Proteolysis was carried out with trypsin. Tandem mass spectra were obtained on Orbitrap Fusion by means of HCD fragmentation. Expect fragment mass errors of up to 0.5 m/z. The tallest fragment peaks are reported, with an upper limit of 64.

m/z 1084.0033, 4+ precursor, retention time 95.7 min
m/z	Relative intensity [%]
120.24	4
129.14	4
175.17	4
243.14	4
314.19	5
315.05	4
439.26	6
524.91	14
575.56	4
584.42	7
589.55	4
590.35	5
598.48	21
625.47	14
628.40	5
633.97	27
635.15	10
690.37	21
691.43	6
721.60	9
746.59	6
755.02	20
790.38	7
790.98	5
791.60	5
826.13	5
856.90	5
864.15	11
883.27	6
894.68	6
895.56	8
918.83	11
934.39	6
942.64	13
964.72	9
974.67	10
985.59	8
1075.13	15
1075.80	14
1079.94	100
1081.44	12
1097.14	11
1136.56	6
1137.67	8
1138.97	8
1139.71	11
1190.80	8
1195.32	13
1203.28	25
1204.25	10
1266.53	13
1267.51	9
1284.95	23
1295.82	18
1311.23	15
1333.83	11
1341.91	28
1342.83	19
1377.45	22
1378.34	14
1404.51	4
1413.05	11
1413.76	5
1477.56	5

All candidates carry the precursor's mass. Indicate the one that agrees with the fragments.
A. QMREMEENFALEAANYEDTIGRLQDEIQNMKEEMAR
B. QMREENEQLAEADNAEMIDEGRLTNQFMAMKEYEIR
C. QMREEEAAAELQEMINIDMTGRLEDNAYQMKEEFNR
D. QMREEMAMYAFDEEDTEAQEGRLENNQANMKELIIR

Answer: A

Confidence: 90%
Ions assigned: 175.17 y1 | 524.91 b8(2+) | 598.48 b9(2+) | 625.47 y10(2+) | 633.97 b10(2+) | 690.37 b11(2+) | 721.60 y18(3+) | 755.02 b12(2+) | 790.38 b13(2+) | 918.83 y23(3+) | 934.39 b7 | 942.64 y24(3+) | 964.72 b16(2+) | 974.67 y16(2+) | 1081.44 y18(2+) | 1136.56 y9 | 1138.97 y19(2+) | 1190.80 b30(3+) | 1195.32 b9 | 1203.28 y20(2+) | 1266.53 b10 | 1267.51 b10 isotope | 1284.95 y21(2+) | 1341.91 y22(2+) | 1377.45 y23(2+) | 1413.05 y24(2+) | 1477.56 y25(2+)